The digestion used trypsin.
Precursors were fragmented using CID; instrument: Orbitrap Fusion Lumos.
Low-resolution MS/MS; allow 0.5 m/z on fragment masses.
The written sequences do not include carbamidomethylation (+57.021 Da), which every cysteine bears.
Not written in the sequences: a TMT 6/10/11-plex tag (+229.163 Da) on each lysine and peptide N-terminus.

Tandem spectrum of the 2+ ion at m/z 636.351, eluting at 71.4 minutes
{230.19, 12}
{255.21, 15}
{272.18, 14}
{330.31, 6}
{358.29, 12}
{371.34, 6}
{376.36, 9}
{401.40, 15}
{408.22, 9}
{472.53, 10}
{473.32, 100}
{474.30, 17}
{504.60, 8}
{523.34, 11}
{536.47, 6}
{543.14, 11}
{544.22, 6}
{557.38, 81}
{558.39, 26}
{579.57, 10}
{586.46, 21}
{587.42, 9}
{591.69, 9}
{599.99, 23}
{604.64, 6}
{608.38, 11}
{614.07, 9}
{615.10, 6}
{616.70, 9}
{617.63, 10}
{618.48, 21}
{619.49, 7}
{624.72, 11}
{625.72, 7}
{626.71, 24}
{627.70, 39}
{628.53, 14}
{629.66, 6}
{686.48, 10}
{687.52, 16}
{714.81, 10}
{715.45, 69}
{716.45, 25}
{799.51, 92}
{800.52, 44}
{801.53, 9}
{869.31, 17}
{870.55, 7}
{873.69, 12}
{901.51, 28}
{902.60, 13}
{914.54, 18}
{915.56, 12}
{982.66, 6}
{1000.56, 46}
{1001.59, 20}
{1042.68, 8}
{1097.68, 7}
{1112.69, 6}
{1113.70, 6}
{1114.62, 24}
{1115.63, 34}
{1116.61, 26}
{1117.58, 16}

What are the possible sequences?
QDLEWVPR - 0.99

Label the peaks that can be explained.
mz,ion
255.21,y2-NH3
272.18,y2
330.31,a1
358.29,b1
371.34,y3
473.32,b2
474.30,b2 M+1
557.38,y4
586.46,b3
587.42,b3 M+1
627.70,p-H2O++
686.48,y5
715.45,b4
716.45,b4 M+1
799.51,y6
800.52,y6 M+1
901.51,b5
902.60,b5 M+1
914.54,y7
915.56,y7 M+1
982.66,b6-H2O
1000.56,b6
1001.59,b6 M+1
1097.68,b7

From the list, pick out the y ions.
y2, y3, y4, y5, y6 and y7.

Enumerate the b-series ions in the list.
b1, b2, b3, b4, b5, b6 and b7.

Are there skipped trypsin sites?
None were missed.

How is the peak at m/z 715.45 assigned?
The peak at m/z 715.45 is the ion b4, which here means the first 4 residues (QDLE), charge 1+.